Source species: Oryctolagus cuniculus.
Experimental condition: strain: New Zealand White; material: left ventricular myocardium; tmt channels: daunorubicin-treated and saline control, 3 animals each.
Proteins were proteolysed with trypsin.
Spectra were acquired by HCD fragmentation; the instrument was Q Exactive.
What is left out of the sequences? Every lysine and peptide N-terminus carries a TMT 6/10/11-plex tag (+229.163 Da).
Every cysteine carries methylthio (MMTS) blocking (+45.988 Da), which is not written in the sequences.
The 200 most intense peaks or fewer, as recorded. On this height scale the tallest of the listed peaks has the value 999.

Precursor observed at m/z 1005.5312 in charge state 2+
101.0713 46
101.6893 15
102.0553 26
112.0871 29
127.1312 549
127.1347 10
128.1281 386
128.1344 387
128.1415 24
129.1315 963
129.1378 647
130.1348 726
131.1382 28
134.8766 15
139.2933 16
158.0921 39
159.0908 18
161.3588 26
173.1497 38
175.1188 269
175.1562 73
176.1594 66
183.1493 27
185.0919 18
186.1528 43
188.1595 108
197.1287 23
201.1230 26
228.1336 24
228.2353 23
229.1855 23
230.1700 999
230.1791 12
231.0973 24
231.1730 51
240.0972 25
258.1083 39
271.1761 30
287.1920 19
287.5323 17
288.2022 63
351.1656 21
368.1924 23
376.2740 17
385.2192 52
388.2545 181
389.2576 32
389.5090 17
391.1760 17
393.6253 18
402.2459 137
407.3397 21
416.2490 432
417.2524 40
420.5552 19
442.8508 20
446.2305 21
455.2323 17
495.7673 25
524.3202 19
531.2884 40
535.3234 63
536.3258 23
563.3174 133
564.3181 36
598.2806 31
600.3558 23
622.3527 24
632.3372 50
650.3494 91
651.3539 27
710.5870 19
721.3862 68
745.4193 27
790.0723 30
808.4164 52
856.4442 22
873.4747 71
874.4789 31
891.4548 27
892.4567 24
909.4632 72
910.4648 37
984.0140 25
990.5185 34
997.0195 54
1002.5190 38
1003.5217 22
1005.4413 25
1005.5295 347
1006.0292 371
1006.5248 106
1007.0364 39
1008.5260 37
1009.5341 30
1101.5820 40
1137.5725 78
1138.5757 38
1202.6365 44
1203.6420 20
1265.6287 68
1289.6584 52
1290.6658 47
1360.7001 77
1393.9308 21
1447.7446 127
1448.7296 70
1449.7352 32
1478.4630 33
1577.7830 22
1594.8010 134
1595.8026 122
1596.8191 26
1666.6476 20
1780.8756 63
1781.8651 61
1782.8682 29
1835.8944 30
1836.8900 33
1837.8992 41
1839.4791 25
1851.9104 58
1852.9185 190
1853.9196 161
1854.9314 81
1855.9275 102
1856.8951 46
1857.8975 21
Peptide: WFSASTVEQITENLR - 99%
Error: +2.9 ppm; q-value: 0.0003; Source protein: 3-hydroxyisobutyryl-CoA hydrolase (HIBCH, A0A5F9C9G5); Organism: Oryctolagus cuniculus
Explained peaks: immonium Q = 101.0713, immonium E = 102.0553, immonium R-NH3 = 112.0871, tag reporter = 127.1312, tag reporter = 127.1347, tag reporter = 128.1281, tag reporter = 128.1344, tag reporter = 128.1415, tag reporter = 129.1315, tag reporter = 129.1378, tag reporter = 130.1348, tag reporter = 131.1382, y_1-NH3 = 158.0921, immonium W = 159.0908, y_1 = 175.1188, TV internal = 201.1230, NL internal = 228.1336, cleaved tag = 230.1700, TE internal = 231.0973, cleaved tag M+1 = 231.1730, EQ-H2O internal = 240.0972, EQ internal = 258.1083, y_2-NH3 = 271.1761, y_2 = 288.2022, y_3-NH3 = 385.2192, a_1 = 388.2545, a_1 M+1 = 389.2576, y_3 = 402.2459, b_1 = 416.2490, b_1 M+1 = 417.2524, y_4 = 531.2884, a_2 = 535.3234, a_2 M+1 = 536.3258, b_2 = 563.3174, b_2 M+1 = 564.3181, a_3 = 622.3527, y_5 = 632.3372, b_3 = 650.3494, b_3 M+1 = 651.3539, b_4 = 721.3862, y_6 = 745.4193, b_5 = 808.4164, y_7-NH3 = 856.4442, y_7 = 873.4747, y_7 M+1 = 874.4789, b_6-H2O = 891.4548, b_6-H2O M+1 = 892.4567, b_6 = 909.4632, b_6 M+1 = 910.4648, b_7-H2O = 990.5185, prec-NH3^2 = 997.0195, y_8 = 1002.5190, y_8 M+1 = 1003.5217, prec^2 = 1005.5295, prec^2 M+1 = 1006.0292, prec^2 M+2 = 1006.5248, b_7 = 1008.5260, b_7 M+1 = 1009.5341, y_9 = 1101.5820, b_8 = 1137.5725, b_8 M+1 = 1138.5757, y_10 = 1202.6365, y_10 M+1 = 1203.6420, b_9 = 1265.6287, y_11 = 1289.6584, y_11 M+1 = 1290.6658, y_12 = 1360.7001, y_13 = 1447.7446, y_14-NH3 = 1577.7830, y_14 = 1594.8010, y_14 M+1 = 1595.8026, y_14 M+2 = 1596.8191